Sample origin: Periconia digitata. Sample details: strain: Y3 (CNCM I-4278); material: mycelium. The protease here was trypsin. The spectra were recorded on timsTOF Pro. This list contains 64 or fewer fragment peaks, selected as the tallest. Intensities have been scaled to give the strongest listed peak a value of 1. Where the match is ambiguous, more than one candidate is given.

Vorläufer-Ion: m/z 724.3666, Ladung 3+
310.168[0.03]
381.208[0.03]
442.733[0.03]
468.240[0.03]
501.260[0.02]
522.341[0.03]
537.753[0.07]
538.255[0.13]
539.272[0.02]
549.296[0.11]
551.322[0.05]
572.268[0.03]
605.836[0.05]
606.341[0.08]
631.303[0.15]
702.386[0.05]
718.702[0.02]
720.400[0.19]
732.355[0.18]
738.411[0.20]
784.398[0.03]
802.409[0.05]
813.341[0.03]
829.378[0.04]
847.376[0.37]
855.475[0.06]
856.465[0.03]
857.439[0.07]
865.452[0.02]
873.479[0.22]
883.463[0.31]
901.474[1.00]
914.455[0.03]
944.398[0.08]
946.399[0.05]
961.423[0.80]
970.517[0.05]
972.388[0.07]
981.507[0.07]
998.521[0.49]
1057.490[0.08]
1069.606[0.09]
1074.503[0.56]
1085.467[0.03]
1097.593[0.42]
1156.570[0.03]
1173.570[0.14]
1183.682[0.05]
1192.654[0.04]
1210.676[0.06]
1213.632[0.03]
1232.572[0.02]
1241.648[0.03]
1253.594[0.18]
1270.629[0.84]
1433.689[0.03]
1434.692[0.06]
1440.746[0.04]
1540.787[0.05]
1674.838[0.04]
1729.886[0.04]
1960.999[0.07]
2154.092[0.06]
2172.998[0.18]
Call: VLSHLSTYPVLNDTYSAYK
Match probability: 99%
Source protein: CAP20-like protein (PDIGIT_LOCUS8501, A0A9W4XNX9) | Position in protein: 27-45 | Organism: Periconia digitata | Observed mass: 2170.078 Da | Order not shown by the fragments: V1-T7, Y18-K19
Explained peaks: 310.168 y2, 381.208 y3, 468.240 y4, 537.753 y9^2, 549.296 b10^2, 605.836 b11^2, 606.341 b11^2 isotope, 631.303 y5, 718.702 prec-17^3, 720.400 b7-18, 732.355 y6, 738.411 b7, 829.378 y7-18, 847.376 y7, 873.479 a8, 883.463 b8-18, 901.474 b8, 944.398 y8-17, 961.423 y8, 998.521 b9, 1057.490 y9-17, 1074.503 y9, 1097.593 b10, 1173.570 y10, 1192.654 b11-18, 1210.676 b11, 1253.594 y11-17, 1270.629 y11, 1433.689 y12, 1540.787 b14